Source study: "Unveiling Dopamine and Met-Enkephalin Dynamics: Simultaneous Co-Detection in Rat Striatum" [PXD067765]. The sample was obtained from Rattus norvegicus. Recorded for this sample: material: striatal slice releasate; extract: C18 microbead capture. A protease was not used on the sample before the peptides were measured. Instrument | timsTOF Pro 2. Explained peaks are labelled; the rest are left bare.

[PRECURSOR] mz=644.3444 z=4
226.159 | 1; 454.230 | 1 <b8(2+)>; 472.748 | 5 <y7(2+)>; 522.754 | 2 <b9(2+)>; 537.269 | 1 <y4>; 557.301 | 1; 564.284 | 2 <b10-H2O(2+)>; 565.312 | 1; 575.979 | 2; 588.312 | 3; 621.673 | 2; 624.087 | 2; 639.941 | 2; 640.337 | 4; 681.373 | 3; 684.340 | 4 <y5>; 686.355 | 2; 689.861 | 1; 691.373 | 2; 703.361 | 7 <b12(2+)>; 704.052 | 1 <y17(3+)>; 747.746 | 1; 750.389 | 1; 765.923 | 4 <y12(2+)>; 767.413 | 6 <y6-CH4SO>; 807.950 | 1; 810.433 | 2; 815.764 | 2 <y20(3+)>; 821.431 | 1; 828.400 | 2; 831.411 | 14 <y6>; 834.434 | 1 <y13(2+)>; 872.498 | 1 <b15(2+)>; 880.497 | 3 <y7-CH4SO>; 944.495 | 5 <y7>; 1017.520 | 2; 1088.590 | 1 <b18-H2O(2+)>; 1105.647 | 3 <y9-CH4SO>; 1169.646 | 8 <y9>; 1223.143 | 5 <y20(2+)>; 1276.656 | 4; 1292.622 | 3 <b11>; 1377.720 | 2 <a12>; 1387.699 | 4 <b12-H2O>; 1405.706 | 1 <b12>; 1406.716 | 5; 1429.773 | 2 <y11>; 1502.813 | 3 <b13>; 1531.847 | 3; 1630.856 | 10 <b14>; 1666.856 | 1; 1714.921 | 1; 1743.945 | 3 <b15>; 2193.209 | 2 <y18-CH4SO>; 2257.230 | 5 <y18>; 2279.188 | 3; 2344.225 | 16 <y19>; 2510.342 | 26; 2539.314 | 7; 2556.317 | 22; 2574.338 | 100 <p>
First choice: [Acetyl]-STSFARKSHTFLPKIFFRKM[Oxidation]S
Estimated confidence: 0.99
Modifications: acetylation on the N-terminus and oxidation on M20
Precursor error: -3.6 ppm
Matched intensity: 68%
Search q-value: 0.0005
Taxon: Rattus norvegicus
Measured neutral mass: 2573.348 Da
Residues whose order the peaks leave open: A5-S8, R18-S21